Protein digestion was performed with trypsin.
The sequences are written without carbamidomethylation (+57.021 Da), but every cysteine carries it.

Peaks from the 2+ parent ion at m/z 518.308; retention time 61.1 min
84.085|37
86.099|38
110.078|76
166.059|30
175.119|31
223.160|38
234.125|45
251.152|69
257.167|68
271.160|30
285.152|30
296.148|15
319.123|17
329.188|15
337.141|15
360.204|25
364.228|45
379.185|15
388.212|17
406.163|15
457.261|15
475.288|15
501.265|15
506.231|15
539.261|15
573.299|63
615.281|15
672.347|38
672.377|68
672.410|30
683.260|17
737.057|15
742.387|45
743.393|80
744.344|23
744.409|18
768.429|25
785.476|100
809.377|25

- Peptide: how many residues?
  It has 9 residues.

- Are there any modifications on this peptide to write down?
  No, there is none to report.

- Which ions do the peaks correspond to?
  y1: 175.119
y5: 573.299
y6: 672.377
y7: 785.476
b2: 251.152
b3: 364.228
y7-NH3: 768.429
a2: 223.160
imm L/I: 86.099

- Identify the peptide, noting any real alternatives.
  LHLVGNINR - 98%

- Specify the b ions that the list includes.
  b2 and b3.

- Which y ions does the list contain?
  y1, y5, y6 and y7.

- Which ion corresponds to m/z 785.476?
  The identity of the m/z 785.476 peak is y7: the last 7 residues (LVGNINR), charge 1+.

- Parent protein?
  L-seryl-tRNA(Sec) selenium transferase (selA, O26043, Helicobacter pylori), residues 136 to 144.